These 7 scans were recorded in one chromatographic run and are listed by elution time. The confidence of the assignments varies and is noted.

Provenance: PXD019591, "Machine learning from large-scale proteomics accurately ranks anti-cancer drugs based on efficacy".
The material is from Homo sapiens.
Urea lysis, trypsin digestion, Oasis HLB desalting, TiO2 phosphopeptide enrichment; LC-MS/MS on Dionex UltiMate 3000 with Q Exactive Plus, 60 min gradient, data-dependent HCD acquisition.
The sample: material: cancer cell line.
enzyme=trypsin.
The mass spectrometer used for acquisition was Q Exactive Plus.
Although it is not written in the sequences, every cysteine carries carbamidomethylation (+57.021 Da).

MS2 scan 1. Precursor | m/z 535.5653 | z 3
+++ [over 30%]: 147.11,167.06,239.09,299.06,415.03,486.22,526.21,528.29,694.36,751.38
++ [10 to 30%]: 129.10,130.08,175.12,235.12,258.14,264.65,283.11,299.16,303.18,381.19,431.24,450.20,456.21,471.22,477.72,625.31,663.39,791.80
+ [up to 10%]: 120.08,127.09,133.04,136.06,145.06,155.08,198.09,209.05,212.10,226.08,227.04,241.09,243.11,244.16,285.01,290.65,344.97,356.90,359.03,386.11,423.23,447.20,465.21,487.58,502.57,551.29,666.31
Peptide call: GPGGSQGSQGPS[Phospho]PQGAR (prob. 0.99)
Formula: C60H98N23O27P; Precursor mass error: +0.0 ppm; Bonds covered: 6 of 16
Fragment annotation: 127.09 [a2] | 155.08 [b2] | 175.12 [y1] | 212.10 [b3] | 264.65 [y5++] | 299.16 [y6-H3PO4++] | 303.18 [y3] | 431.24 [y4] | 528.29 [y5] | 694.36 [y7-H3PO4] | 751.38 [y8-H3PO4]

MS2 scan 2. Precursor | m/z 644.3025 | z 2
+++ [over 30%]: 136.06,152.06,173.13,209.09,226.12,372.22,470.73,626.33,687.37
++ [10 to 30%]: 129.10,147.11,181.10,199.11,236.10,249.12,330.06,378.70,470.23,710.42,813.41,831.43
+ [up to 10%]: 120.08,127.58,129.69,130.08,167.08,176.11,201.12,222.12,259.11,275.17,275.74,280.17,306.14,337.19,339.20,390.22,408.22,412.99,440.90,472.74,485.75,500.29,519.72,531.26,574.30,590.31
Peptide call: EPPSS[Phospho]PLQPQK (prob. 0.95)
Formula: C53H87N14O21P; Precursor mass error: -0.3 ppm; Bonds covered: 6 of 10
Fragment annotation: 129.10 [y1-H2O] | 130.08 [y1-NH3] | 147.11 [y1] | 199.11 [a2] | 209.09 [b2-H2O] | 275.17 [y2] | 306.14 [b3-H2O] | 339.20 [PLQ internal] | 372.22 [y3] | 390.22 [y7-H3PO4++] | 500.29 [y4] | 531.26 [y9++] | 710.42 [y6]

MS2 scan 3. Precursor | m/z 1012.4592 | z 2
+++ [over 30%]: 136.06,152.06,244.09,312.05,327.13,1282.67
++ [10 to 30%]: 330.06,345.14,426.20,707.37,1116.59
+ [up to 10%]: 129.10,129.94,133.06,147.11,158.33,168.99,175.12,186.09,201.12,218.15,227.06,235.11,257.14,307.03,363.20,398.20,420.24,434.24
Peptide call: ANNSQEPS[Phospho]PQLASSVASTR (prob. 0.85)
Formula: C78H131N26O35P; Precursor mass error: +1.5 ppm; Bonds covered: 6 of 18
Fragment annotation: 175.12 [y1] | 186.09 [b2] | 327.13 [SQE-H2O internal] | 345.14 [SQE internal] | 363.20 [y3] | 434.24 [y4] | 707.37 [y7] | 1116.59 [y11] | 1282.67 [y13-H3PO4]

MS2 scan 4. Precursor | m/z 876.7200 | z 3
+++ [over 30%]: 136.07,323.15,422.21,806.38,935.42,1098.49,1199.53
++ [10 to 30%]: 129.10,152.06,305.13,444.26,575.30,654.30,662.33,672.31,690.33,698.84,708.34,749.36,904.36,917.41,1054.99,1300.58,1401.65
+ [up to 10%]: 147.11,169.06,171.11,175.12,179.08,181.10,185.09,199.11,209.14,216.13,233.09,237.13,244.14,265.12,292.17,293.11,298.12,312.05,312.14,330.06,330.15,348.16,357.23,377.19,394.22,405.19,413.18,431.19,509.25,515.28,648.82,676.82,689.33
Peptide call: ANHVSYKPTMTTTYEGSSMSLS[Phospho]R (prob. 0.95)
Formula: C107H171N30O41PS2; Precursor mass error: -0.6 ppm; Bonds covered: 6 of 22
Fragment annotation: 169.06 [b2-NH3] | 171.11 [PT-CO internal] | 175.12 [y1] | 181.10 [PT-H2O internal] | 199.11 [PT internal] | 209.14 [HV-CO internal] | 233.09 [TM internal] | 237.13 [HV internal] | 244.14 [y2-H3PO4] | 265.12 [TY internal] | 292.17 [YK internal] | 293.11 [YE internal] | 305.13 [b3-H2O] | 312.14 [PTM-H2O internal] | 323.15 [b3] | 330.15 [PTM internal] | 357.23 [y3-H3PO4] | 394.22 [a4] | 405.19 [b4-NH3] | 422.21 [b4] | 431.19 [PTMT internal] | 444.26 [y4-H3PO4] | 509.25 [b5] | 575.30 [y5-H3PO4] | 654.30 [b6-H2O] | 662.33 [y6-H3PO4] | 672.31 [b6] | 708.34 [b13-NH3++] | 749.36 [y7-H3PO4] | 806.38 [y8-H3PO4] | 904.36 [y8] | 935.42 [y9-H3PO4] | 1054.99 [y19-H3PO4++] | 1098.49 [y10-H3PO4] | 1199.53 [y11-H3PO4] | 1300.58 [y12-H3PO4]

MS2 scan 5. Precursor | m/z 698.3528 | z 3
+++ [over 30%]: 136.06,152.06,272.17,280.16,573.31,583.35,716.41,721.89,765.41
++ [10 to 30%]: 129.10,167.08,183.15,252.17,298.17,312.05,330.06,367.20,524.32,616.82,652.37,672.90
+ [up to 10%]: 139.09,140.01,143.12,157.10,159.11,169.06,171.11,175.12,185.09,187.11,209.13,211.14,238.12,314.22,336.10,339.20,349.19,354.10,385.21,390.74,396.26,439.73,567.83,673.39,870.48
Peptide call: VSS[Phospho]PLSPLSPGIKS[Phospho]PTIPR (prob. 0.95)
Formula: C87H151N23O32P2; Precursor mass error: -0.2 ppm; Bonds covered: 10 of 18
Fragment annotation: 143.12 [GI-CO internal] | 157.10 [SP-CO internal] | 159.11 [a2] | 167.08 [SP-H2O internal] | 171.11 [GI internal] | 175.12 [y1] | 183.15 [PL-CO internal] | 185.09 [SP internal] | 187.11 [b2] | 211.14 [PL internal] | 272.17 [y2] | 280.16 [PLS-H2O internal] | 298.17 [PLS internal] | 336.10 [b3-H2O] | 354.10 [b3] | 385.21 [SPLS internal] | 390.74 [y7-H3PO4++] | 396.26 [PGIK internal] | 439.73 [y7++] | 524.32 [y10-H3PO4++] | 567.83 [y11-H3PO4++] | 573.31 [y10++] | 583.35 [y5] | 616.82 [y11++] | 652.37 [y6-H3PO4] | 672.90 [y13-H3PO4++] | 716.41 [y14-H3PO4++] | 721.89 [y13++] | 765.41 [y14++] | 870.48 [y16++]

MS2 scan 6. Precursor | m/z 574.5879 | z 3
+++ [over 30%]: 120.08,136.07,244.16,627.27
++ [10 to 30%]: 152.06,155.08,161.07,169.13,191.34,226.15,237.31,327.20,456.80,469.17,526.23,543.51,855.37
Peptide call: GMYDGPVFDLTTT[Phospho]PK (prob. 0.85)
Formula: C74H113N16O27PS; Precursor mass error: -0.0 ppm; Bonds covered: 4 of 14
Fragment annotation: 120.08 [F immonium] | 155.08 [GP internal] | 161.07 [a2] | 226.15 [y2-H2O] | 244.16 [y2] | 327.20 [y3-H3PO4] | 526.23 [y4] | 627.27 [y5] | 855.37 [y7]

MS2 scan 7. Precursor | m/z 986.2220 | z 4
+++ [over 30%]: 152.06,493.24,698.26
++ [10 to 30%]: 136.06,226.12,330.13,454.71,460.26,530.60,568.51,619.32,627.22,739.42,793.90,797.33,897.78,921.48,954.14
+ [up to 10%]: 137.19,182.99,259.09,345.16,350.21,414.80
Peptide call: [Gln->pyro-Glu]-QQEEEAVELQPPPPAPLS[Phospho]PPPPAPTAPQPPGDPLM[Oxidation]SR (prob. 0.55)
Fragment annotation: 226.12 [QP internal] | 259.09 [EE internal] | 330.13 [EEA internal] | 460.26 [PPPPA internal] | 493.24 [y9++] | 619.32 [y5] | 627.22 [b5] | 698.26 [b6] | 797.33 [b7] | 921.48 [y18++]